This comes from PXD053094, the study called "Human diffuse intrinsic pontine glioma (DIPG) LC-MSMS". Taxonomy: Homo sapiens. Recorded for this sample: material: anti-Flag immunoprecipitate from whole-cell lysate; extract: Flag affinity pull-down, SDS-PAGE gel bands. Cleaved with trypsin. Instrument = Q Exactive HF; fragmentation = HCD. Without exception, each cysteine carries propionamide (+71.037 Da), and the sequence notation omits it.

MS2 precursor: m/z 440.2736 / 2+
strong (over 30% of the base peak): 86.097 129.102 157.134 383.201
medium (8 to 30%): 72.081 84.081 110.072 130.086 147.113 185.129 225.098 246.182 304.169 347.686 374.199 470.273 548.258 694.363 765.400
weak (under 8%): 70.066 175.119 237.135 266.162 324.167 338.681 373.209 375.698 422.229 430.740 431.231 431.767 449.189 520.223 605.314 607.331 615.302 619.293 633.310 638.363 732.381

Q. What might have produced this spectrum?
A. KIHKPEK
ID confidence: good

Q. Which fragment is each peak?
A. 147.113 (y1), 373.209 (y3), 638.363 (y5), 129.102 (y1-H2O), 130.086 (y1-NH3), 431.767 (precursor-NH3(2+)), 70.066 (imm P), 84.081 (imm K-NH3), 86.097 (imm L/I), 110.072 (imm H)